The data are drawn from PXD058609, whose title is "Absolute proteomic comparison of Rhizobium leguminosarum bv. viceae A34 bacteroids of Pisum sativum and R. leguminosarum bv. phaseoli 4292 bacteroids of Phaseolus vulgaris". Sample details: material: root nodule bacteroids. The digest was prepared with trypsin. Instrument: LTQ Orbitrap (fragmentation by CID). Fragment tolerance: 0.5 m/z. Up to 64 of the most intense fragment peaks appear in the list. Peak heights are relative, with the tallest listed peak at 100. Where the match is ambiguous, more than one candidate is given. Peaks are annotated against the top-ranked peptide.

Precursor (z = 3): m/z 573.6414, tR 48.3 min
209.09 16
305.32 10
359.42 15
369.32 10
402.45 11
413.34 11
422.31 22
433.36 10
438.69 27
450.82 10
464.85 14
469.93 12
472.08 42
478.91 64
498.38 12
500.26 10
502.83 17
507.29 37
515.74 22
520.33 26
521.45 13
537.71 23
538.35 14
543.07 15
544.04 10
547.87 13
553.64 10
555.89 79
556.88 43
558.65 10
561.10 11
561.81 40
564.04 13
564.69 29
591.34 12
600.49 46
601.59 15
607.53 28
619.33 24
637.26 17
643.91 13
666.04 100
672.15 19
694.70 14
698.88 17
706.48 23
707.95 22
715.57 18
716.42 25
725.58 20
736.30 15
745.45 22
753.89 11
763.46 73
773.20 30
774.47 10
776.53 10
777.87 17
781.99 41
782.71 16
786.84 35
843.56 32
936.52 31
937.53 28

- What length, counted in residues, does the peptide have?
  Residue count: 18.

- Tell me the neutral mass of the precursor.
  Applying (m/z − 1.00728) × 3 yields 1717.902 Da.

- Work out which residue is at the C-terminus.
  Lysine, K.

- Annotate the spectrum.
  305.32 = y3; 433.36 = y4; 520.33 = y5; 607.53 = y6; 706.48 = y7; 763.46 = y8; 843.56 = b9; 422.31 = b9++; 478.91 = b10++; 507.29 = b11++; 600.49 = b13++; 643.91 = b14++; 707.95 = b15++; 786.84 = b17++; 745.45 = y8-H2O

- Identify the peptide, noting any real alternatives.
  SGRTAAEGLIGVSSQGTK
Confidence: confident, 99%

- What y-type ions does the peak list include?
  y3, y4, y5, y6, y7 and y8.

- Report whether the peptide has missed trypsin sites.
  It contains 1, located after R3.